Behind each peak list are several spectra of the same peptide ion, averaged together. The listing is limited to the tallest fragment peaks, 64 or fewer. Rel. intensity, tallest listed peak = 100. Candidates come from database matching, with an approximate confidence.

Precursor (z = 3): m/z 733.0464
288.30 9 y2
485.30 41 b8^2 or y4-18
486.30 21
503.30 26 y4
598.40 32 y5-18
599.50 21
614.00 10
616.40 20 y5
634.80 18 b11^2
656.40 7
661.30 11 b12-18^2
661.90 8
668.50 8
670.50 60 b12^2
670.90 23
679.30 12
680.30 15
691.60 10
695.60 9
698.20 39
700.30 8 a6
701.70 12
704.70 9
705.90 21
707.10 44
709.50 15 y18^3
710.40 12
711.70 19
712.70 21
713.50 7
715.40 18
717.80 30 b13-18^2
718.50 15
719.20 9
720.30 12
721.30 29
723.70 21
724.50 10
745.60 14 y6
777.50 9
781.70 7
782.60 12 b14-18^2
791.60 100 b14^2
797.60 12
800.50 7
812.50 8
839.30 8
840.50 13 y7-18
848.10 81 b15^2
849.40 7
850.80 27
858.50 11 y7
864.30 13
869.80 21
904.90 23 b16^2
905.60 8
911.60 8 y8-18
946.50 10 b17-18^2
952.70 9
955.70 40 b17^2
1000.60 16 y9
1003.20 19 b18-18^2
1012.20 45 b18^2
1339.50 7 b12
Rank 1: AFEENHQIDIAALELNTLR
Confidence: 0.99
Calculated monoisotopic mass: 2196.1175 Da; Share of listed intensity explained: 54%; Bonds covered: 10 of 18; Protein: Translation initiation factor eIF2B subunit epsilon (tif225, P56287); Protein positions: 525-543; Taxon: Schizosaccharomyces pombe

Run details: Material from Schizosaccharomyces pombe was analysed. The method of fragmentation was CID. Fragment tolerance: 0.5 m/z.